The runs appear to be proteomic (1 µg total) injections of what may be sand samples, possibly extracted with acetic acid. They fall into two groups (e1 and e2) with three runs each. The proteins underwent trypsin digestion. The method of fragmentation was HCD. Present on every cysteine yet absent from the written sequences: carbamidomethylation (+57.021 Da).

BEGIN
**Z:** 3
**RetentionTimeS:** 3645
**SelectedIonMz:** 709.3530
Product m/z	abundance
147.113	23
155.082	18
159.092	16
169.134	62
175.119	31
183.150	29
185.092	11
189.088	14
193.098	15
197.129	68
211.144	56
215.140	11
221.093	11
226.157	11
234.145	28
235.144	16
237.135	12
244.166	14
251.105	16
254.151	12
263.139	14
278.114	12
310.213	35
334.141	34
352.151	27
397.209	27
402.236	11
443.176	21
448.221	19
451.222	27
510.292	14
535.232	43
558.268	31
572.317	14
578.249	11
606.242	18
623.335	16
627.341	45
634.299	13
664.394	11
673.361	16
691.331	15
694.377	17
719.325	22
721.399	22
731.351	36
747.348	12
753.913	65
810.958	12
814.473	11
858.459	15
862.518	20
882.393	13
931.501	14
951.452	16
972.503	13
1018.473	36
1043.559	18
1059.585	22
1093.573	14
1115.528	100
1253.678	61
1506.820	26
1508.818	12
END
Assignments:
| m/z | ion |
|---|---|
| 147.113 | y1 +K |
| 234.145 | y2 +S |
| 397.209 | y3 +Y |
| 510.292 | y4 +L |
| 673.361 | y5 +Y |
| 1018.473 | y8 +SEE |
| 1115.528 | y9 +P |
| 558.268 | y9^2 |
| 189.088 | b2 +TS |
| 352.151 | b3 +Y |
| 451.222 | b4 +V |
| 334.141 | b3-H2O |
| 443.176 | int PSEE |
| 448.221 | int IGYN |
| 606.242 | int PSEEY |
| 719.325 | int PSEEYL |
Possible sequences: {"TSYVIGYNLPSEEYLYSK": 0.99}
Theoretical neutral mass: 2125.0256 Da
Error: +5.5 ppm
Bond coverage: 10 of 17
Precursor neutral mass: 2125.037 Da
Likely also present: IPVPVLPGVPLANHGNYIVR (3+, m/z 709.08): y1 175.119, b2 211.144, b3 310.213, y6 721.399, y7 858.459, y8 972.503, y11 1253.678, y14 1506.820